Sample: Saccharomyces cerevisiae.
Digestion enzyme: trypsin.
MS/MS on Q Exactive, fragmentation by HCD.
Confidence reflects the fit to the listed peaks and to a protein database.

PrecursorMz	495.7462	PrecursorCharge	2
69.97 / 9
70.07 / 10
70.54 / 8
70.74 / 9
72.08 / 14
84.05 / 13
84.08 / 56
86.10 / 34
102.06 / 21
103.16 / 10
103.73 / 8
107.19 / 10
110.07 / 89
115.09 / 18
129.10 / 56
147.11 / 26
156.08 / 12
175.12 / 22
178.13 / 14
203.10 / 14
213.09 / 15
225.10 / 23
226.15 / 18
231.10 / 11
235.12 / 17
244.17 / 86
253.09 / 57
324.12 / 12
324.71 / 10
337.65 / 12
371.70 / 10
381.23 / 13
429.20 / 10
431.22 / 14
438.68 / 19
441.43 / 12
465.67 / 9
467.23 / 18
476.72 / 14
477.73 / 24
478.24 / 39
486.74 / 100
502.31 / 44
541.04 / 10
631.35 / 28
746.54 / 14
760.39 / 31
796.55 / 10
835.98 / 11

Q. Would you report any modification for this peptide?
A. None.

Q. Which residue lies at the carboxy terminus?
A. R (arginine).

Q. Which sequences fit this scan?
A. ETEEGAAKR
P(correct): 0.99

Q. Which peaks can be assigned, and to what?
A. 175.12 (y(1)) | 502.31 (y(5)) | 631.35 (y(6)) | 760.39 (y(7)) | 431.22 (y(8)++) | 231.10 (b(2)) | 371.70 (y(7)-H2O++) | 213.09 (b(2)-H2O) | 102.06 (a(1)) | 203.10 (a(2)) | 486.74 (precursor-H2O++) | 84.05 (Imm-E-H2O) | 84.08 (Imm-K-NH3)

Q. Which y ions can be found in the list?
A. y1, y5, y6, y7 and y8.

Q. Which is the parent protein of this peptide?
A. Ribosome biogenesis protein ENP2 (ENP2, P48234), residues 511 to 519.

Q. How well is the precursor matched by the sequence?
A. The calculated m/z is 495.7462, so the error is +0.1 ppm.

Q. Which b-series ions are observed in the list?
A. b2.